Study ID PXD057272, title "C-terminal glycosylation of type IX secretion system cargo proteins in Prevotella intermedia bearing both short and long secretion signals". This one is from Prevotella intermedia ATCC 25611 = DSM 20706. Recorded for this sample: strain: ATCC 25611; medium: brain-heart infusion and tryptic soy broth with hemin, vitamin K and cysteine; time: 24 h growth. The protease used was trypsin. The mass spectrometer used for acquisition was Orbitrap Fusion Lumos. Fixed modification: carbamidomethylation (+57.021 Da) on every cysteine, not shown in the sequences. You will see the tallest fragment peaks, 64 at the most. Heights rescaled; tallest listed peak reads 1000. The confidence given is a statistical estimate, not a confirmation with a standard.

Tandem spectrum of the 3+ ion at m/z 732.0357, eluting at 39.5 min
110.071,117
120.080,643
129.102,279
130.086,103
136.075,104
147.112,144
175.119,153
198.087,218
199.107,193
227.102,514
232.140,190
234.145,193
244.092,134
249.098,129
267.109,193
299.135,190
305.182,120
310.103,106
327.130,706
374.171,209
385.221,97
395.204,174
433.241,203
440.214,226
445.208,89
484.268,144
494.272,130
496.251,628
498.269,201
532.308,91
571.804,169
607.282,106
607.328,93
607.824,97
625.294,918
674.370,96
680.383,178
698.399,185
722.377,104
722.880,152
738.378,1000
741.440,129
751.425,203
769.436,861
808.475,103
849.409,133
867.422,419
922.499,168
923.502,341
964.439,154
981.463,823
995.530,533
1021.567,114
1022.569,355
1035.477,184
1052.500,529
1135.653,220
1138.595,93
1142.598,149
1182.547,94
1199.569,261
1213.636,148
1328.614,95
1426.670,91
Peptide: KFHATLAPEFANELETYGR
Reliability: 99%
Theoretical neutral mass: 2193.0855 Da; Error: -0.1 ppm; Explained intensity: 69%; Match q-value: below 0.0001
What each peak is: y_1 = 175.119; y_2 = 232.140; y_3 = 395.204; y_4 = 496.251; y_5 = 625.294; y_6 = 738.378; y_7 = 867.422; y_8 = 981.463; y_9 = 1052.500; y_10 = 1199.569; y_11 = 1328.614; b_4 = 484.268; b_6 = 698.399; b_7 = 769.436; b_7++ = 385.221; b_9 = 995.530; b_9++ = 498.269; b_10 = 1142.598; b_10++ = 571.804; b_11 = 1213.636; b_11++ = 607.328; y_5-H2O = 607.282; y_7-H2O = 849.409; y_8-NH3 = 964.439; y_9-NH3 = 1035.477; y_10-NH3 = 1182.547; b_6-H2O = 680.383; b_7-H2O = 751.425; a_7 = 741.440; internal PE-CO = 199.107; internal PE = 227.102; internal NE = 244.092; internal PEF = 374.171; internal APEF = 445.208; imm(H) = 110.071; imm(F) = 120.080; imm(Y) = 136.075; b_11++ isotope = 607.824